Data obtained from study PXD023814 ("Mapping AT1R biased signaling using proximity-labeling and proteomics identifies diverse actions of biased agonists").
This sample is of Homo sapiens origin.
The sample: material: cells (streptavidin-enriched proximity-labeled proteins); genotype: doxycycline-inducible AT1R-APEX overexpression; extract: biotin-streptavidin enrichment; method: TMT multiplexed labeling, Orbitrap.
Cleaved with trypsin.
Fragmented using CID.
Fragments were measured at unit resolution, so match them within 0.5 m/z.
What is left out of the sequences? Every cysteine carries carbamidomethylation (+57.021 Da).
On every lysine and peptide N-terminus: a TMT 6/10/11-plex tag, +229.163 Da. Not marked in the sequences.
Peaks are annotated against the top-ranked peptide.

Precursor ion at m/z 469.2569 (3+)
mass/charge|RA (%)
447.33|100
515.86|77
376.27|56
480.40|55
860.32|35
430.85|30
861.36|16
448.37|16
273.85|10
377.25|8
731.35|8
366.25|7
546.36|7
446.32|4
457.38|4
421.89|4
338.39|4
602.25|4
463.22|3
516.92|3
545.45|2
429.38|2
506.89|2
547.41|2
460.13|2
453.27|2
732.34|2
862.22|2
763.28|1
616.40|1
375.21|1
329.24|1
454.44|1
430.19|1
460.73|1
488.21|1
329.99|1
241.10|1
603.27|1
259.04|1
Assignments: 376.27 y1 | 447.33 y2 | 546.36 y3 | 273.85 y3^2+ | 338.39 y4^2+ | 545.45 b3 | 602.25 b4 | 731.35 b5 | 366.25 b5^2+ | 860.32 b6 | 430.85 b6^2+ | 480.40 b7^2+ | 515.86 b8^2+ | 429.38 y2-H2O | 421.89 b6-H2O^2+ | 506.89 b8-H2O^2+ | 463.22 parent-H2O^3+ | 377.25 y1 iso1 | 448.37 y2 iso1 | 547.41 y3 iso1 | 603.27 b4 iso1 | 732.34 b5 iso1 | 861.36 b6 iso1
Ranked matches: {"EEGGEEVAK": "99%"}
Monoisotopic mass: 1404.7502 Da
Matched intensity: 94%
Measured neutral mass: 1404.749 Da
Order not fixed by the main ion series: E1-G3